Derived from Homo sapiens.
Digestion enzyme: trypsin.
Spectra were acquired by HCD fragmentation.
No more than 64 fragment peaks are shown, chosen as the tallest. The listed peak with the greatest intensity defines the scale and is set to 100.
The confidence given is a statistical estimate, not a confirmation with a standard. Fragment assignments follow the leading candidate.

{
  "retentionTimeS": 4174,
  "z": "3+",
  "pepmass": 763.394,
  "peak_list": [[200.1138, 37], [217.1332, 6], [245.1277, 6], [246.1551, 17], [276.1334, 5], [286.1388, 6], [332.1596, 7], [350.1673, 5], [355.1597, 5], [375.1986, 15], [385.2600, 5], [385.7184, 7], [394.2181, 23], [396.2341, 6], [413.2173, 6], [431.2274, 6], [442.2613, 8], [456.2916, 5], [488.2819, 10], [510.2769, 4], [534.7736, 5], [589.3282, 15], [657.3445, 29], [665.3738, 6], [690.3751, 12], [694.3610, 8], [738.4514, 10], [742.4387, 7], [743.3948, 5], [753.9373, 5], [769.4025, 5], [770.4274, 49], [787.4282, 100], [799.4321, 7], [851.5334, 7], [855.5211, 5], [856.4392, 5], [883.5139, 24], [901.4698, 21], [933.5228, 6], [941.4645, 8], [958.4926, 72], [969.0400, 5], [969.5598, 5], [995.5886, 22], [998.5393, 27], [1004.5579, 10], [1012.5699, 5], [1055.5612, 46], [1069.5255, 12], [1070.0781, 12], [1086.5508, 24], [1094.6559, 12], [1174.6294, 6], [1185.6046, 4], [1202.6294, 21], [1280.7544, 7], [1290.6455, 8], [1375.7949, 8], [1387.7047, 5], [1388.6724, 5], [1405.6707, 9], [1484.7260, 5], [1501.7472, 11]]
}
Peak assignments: 246.1551 (y2 +AR), 375.1986 (y3 +E), 488.2819 (y4 +L), 589.3282 (y5 +T), 690.3751 (y6 +T), 787.4282 (y7 +P), 394.2181 (y7 2+), 901.4698 (y8 +N), 958.4926 (y9 +G), 1086.5508 (y10 +Q), 1290.6455 (y12 +GF), 1405.6707 (y13 +D), 200.1138 (b1 +[+43.0058]-R), 396.2341 (b3 +PV), 510.2769 (b5 +GG), 657.3445 (b6 +F), 770.4274 (b7 +L), 385.7184 (b7 2+), 883.5139 (b8 +L), 442.2613 (b8 2+), 998.5393 (b9 +D), 1055.5612 (b10 +G), 1202.6294 (b11 +F), 1387.7047 (b13 +QG), 694.3610 (b13 2+), 1501.7472 (b14 +N), 941.4645 (y9-NH3), 1069.5255 (y10-NH3), 534.7736 (y10-H2O 2+), 1185.6046 (b11-NH3), 1484.7260 (b14-NH3), 742.4387 (a7), 855.5211 (a8), 1174.6294 (a11), 276.1334 (int(FQ)), 286.1388 (int(LDG))
Sequence: [+43.0058]-RPVGGFLLDGFQGNPTTLEAR
How sure: high, 99%
Chemical formula: C101H158N30O31
Theoretical neutral mass: 2287.1709 Da
Protein match: Queuine tRNA-ribosyltransferase accessory subunit 2 (QTRT2, Q9H974)
Taxon: Homo sapiens
Neutral mass: 2287.160 Da